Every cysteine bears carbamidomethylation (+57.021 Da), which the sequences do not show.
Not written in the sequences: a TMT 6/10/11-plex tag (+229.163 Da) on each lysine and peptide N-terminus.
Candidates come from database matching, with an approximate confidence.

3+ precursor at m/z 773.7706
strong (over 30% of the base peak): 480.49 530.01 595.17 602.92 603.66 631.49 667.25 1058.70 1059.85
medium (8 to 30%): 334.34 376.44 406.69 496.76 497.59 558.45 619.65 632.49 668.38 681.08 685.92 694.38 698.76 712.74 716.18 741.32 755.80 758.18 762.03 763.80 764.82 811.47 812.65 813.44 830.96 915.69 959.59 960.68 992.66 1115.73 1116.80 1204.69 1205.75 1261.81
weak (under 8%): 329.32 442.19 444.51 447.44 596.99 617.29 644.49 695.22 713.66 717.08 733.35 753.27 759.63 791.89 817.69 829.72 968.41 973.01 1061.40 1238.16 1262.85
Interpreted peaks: y_6 at 667.25; y_6 2+ at 334.34; y_9 at 992.66; y_9 2+ at 496.76; y_11 at 1204.69; y_11 2+ at 602.92; y_12 at 1261.81; y_12 2+ at 631.49; y_13 2+ at 681.08; b_6 at 812.65; b_7 at 959.59; b_7 2+ at 480.49; b_8 at 1058.70; b_8 2+ at 530.01; b_9 at 1115.73; y_6 iso1 at 668.38; b_7 iso1 at 960.68; b_8 iso1 at 1059.85; b_9 iso1 at 1116.80; y_12 iso1 at 1262.85
Best match: LVLADAFVGPDPLDPQGPLR
Confidence: probable, 90%
Modifications: only the fixed ones
Formula: C104[13C]4H172N25[15N]O30
Monoisotopic mass: 2318.2837 Da
Error: +2.7 ppm
Bonds covered: 6 of 19
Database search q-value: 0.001
Organism: Paratrimastix pyriformis
Precursor neutral mass: 2318.290 Da

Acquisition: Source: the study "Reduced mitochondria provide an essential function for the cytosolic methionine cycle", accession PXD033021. The sample material stems from Paratrimastix pyriformis. Differential centrifugation fractions (9 pellets plus cytosol); SP3 trypsin digestion; TMT10plex labelling; pooled and high-pH reversed-phase fractionated into 8 fractions; nanoLC on 50 cm EASY-Spray column, Orbitrap Fusion SPS-MS3. Recorded for this sample: material: cells; tmt channels: differential centrifugation subcellular fractions (LOPIT). Cleavage enzyme: trypsin. The fragmentation method was CID, and the measurements were made on Orbitrap Fusion. Low-resolution MS/MS; allow 0.5 m/z on fragment masses.